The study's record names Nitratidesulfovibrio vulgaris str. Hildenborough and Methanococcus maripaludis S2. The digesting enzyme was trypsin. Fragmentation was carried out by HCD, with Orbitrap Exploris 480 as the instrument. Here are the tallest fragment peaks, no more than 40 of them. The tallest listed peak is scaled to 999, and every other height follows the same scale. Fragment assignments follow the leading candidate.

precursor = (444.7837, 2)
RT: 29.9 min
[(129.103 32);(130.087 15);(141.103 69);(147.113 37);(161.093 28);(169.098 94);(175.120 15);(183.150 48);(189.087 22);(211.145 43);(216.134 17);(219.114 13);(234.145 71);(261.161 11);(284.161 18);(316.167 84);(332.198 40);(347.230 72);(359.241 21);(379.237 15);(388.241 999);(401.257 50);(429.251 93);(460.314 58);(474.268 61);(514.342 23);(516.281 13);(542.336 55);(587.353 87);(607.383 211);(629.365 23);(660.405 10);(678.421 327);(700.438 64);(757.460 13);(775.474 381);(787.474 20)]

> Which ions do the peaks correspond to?
147.113: y_1; 234.145: y_2; 347.230: y_3; 460.314: y_4; 607.383: y_5; 678.421: y_6; 775.474: y_7; 388.241: y_7(2+); 211.145: b_2; 429.251: b_4; 542.336: b_5; 129.103: y_1-H2O; 130.087: y_1-NH3; 216.134: y_2-H2O; 660.405: y_6-H2O; 757.460: y_7-H2O; 379.237: y_7-H2O(2+); 183.150: a_2; 401.257: a_4; 514.342: a_5; 141.103: int(PA-CO); 169.098: int(PA); 219.114: int(AF); 261.161: int(FI); 316.167: int(PAF); 332.198: int(AFI); 629.365: int(PAFILS)

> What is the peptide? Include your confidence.
  IPAFILSK | 99%
Further peaks fit a co-eluting peptide: TSLLDAIR, 2+, precursor 444.76. Ions: 175.120: y_1; 189.087: b_2; 359.241: y_3; 474.268: y_4; 587.353: y_5; 700.438: y_6; 787.474: y_7